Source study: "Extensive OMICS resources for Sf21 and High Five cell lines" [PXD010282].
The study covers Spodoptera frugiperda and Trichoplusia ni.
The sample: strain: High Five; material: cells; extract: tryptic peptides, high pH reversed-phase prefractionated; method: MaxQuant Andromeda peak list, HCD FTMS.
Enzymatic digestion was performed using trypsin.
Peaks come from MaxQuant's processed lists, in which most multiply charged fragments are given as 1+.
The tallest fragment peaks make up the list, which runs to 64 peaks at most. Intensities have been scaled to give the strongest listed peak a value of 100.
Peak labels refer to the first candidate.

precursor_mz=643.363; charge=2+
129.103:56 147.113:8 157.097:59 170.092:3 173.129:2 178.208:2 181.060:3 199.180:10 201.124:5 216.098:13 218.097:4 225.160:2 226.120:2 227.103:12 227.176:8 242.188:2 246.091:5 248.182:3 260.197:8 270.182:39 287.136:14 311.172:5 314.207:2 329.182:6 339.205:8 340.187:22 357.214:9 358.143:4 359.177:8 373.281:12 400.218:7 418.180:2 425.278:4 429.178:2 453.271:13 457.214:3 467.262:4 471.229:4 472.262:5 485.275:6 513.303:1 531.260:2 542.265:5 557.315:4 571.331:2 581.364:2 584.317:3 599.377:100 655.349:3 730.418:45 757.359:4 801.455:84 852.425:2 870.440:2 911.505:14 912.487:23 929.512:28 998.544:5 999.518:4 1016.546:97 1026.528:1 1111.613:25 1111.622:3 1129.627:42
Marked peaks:
y1+ +K 147.113
y2+ +L 260.197
y3+ +L 373.281
y5+ +PE 599.377
y6+ +M 730.418
y7+ +A 801.455
y8+ +Q 929.512
y9+ +S 1016.546
y10+ +L 1129.627
b1+ +[Carbamyl]-I 157.097
b2+ +L 270.182
b3+ +S 357.214
b4+ +Q 485.275
b9+ 1026.528
y5-H2O+ 581.364
y8-H2O+ 911.505
y8-NH3+ 912.487
y9-H2O+ 998.544
y9-NH3+ 999.518
y10-H2O+ 1111.622
b3-H2O+ 339.205
b4-H2O+ 467.262
a1+ 129.103
a2+ 242.188
int LS-CO 173.129
int LL-CO 199.180
int LS 201.124
int SQ 216.098
int PE 227.103
int LL 227.176
int SQA 287.136
int LSQ-H2O 311.172
int LSQ 329.182
int PEL 340.187
int MPE 358.143
int LSQA 400.218
int AMPE 429.178
int PELL 453.271
int MPEL 471.229
Suggested sequence: [Carbamyl]-ILSQAMPELLK
Est. probability: 80%